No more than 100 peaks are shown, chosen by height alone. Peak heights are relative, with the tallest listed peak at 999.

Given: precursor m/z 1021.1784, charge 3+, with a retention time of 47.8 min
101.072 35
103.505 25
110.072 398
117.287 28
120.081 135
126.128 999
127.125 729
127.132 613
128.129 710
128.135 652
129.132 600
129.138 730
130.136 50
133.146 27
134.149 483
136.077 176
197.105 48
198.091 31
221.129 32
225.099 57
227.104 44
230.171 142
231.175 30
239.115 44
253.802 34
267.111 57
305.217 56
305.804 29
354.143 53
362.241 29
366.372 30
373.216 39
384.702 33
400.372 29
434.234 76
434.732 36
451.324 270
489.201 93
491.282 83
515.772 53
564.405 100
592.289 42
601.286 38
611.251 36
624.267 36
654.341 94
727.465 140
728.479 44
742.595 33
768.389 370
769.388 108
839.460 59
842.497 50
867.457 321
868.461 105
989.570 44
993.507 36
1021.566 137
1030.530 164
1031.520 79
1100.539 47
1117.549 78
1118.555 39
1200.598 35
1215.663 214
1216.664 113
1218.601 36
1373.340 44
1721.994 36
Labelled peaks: y1 451.324, y2 564.405, y3 727.465, y4 842.497, y5 989.570, y7 1215.663, b1 362.241, b2 491.282, b3 654.341, b4 768.389, b5 867.457, b6 1030.530, b7 1117.549, b8 1218.601, b7-NH3 1100.539, b8-H2O 1200.598, a5 839.460, int(SH-CO) 197.105, int(SH) 225.099, int(EP) 227.104, int(HE-CO) 239.115, int(HE) 267.111, int(SHE) 354.143, int(PEFD) 489.201, imm Q 101.072, imm H 110.072, imm F 120.081, imm Y 136.077, cleaved tag 305.217, reporter 126.128, reporter 127.125, reporter 127.132, reporter 128.129, reporter 128.135, reporter 129.132, reporter 129.138, reporter 130.136, reporter 133.146, reporter 134.149, b4+i 769.388, b5+i 868.461, b7+i 1118.555, y7+i 1216.664
Interpretation: (tmtpro)-GEYNVYSTFQSHEPEFDYLK(tmtpro) (prob. 99%)
Mass error: +4.3 ppm | Matched intensity: 88% | Neutral mass: 3060.513 Da

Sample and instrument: The sample was obtained from Mus musculus. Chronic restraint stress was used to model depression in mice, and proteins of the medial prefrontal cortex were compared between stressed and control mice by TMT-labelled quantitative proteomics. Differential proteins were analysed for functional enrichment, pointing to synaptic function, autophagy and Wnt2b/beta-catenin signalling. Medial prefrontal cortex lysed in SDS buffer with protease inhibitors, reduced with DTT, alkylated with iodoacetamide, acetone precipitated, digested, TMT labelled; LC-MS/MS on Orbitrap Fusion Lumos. Conditions of this sample: material: medial prefrontal cortex. The digestion used trypsin. Instrument | Orbitrap Fusion Lumos.